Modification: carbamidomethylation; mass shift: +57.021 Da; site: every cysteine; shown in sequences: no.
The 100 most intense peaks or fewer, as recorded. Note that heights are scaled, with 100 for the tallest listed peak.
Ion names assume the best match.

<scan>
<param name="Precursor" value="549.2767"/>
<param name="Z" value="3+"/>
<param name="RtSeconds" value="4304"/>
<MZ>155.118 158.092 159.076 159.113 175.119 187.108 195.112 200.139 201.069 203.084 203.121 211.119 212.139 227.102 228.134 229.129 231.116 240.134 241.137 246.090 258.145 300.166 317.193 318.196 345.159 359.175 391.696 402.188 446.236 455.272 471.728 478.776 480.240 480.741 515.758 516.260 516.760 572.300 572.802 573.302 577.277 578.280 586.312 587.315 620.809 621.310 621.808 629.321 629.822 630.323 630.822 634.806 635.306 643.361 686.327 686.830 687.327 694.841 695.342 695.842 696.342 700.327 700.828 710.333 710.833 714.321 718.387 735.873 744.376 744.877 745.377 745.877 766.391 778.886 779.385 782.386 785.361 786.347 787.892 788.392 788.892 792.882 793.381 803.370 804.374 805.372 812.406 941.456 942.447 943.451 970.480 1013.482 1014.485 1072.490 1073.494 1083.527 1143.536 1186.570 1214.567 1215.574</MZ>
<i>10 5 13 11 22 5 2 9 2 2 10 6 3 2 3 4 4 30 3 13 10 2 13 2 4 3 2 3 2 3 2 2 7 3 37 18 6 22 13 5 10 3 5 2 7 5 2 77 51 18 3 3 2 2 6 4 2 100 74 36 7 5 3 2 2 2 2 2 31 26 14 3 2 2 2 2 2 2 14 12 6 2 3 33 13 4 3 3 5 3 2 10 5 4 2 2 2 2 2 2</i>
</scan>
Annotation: y(1) (175.12), y(3) (317.19), y(4) (446.24), y(5) (577.28), y(7) (803.37), y(7)^2+ (402.19), y(8)^2+ (480.24), y(9)^2+ (515.76), y(10)^2+ (572.30), y(11)^2+ (629.32), y(12)^2+ (694.84), y(13)^2+ (744.38), y(14)^2+ (787.89), b(2) (159.08), b(3) (258.15), y(1)-17 (158.09), y(2)-17 (229.13), y(3)-17 (300.17), y(7)-18 (785.36), y(7)-17 (786.35), y(8)-18 (941.46), y(8)-17 (942.45), y(8)-17^2+ (471.73), y(9)-17 (1013.48), y(11)-17^2+ (620.81), y(12)-17^2+ (686.33), y(14)-18^2+ (778.89), y(14)-17^2+ (779.39), b(3)-18 (240.13), internal SV-28 (159.11), internal SV (187.11), internal NI-28 (200.14), internal VM-28 (203.12), internal PE (227.10), internal NI (228.13), internal VM (231.12), internal MN (246.09), internal VMN (345.16), internal MNI (359.18), internal NIAR (455.27), b(3)-18 M+1 (241.14), y(3) M+1 (318.20), y(8)^2+ M+1 (480.74), y(9)^2+ M+1 (516.26), y(9)^2+ M+2 (516.76), y(10)^2+ M+1 (572.80), y(10)^2+ M+2 (573.30), y(5) M+1 (578.28), y(11)-17^2+ M+1 (621.31), y(11)-17^2+ M+2 (621.81), y(11)^2+ M+1 (629.82), y(11)^2+ M+2 (630.32), y(11)^2+ M+3 (630.82), y(12)-17^2+ M+1 (686.83), y(12)-17^2+ M+2 (687.33), y(12)^2+ M+1 (695.34), y(12)^2+ M+2 (695.84), y(12)^2+ M+3 (696.34), y(13)^2+ M+1 (744.88), y(13)^2+ M+2 (745.38), y(13)^2+ M+3 (745.88), y(14)^2+ M+1 (788.39), y(14)^2+ M+2 (788.89), y(7) M+1 (804.37), y(7) M+2 (805.37), y(8)-17 M+1 (943.45), y(9)-17 M+1 (1014.49)
Suggested sequence: ASVMNIARPEMEAAR - 0.99
Modifications: none | Elemental formula: C67H116N22O22S2 | Precursor error: +0.4 ppm | Explained intensity: 91% | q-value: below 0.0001 | Protein: Peptidase, M20/M25/M40 family (SPO2597, Q5LQ96) | Position in protein: 374-388

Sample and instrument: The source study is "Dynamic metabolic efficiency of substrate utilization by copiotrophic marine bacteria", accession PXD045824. Species listed for the study: Alteromonas macleodii and Ruegeria pomeroyi DSS-3. Recorded for this sample: strain: DSS-3; material: cells; medium: glucose + acetate. The proteins underwent trypsin digestion. What were the spectra measured on? Orbitrap Fusion.